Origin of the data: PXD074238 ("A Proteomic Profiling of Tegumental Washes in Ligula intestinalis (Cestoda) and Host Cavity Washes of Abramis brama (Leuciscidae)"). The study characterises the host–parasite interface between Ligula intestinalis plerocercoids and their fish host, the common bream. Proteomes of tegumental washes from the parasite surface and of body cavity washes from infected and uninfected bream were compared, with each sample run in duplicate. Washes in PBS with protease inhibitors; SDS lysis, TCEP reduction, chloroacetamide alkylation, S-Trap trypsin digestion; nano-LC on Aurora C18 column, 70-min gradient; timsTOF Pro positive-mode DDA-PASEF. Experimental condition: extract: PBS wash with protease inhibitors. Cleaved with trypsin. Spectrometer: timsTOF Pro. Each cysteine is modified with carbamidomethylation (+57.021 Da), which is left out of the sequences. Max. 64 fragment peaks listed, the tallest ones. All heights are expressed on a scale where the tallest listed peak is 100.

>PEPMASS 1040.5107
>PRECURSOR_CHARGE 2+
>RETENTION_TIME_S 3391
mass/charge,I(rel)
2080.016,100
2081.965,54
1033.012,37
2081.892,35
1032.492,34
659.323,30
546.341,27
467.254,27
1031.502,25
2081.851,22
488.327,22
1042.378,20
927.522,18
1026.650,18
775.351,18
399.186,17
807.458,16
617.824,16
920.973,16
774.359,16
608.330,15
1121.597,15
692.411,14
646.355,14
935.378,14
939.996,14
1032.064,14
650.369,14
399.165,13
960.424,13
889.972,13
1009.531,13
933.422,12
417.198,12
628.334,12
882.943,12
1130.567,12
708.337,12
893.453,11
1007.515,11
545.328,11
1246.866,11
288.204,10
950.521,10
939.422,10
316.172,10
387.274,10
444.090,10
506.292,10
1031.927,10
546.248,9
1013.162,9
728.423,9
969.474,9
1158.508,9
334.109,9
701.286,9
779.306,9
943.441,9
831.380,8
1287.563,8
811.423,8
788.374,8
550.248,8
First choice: SDLTLEDGELGSGNFGTVLR
Estimated confidence: 99%
Runners-up: nothing close
Mods: none
Formula: C88H142N24O34
Theoretical neutral mass: 2079.0120 Da
Precursor error: -2.5 ppm
Bond coverage: 12 of 19
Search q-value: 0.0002
Neutral mass: 2079.007 Da
Annotation: 659.323 is b6 | 1031.502 is parent-H2O++ | 488.327 is y4 | 399.186 is b4-H2O | 774.359 is b7 | 692.411 is y6 | 960.424 is b9 | 417.198 is b4 | 882.943 is y17++ | 1007.515 is y10 | 288.204 is y2 | 950.521 is y9 | 387.274 is y3 | 831.380 is b8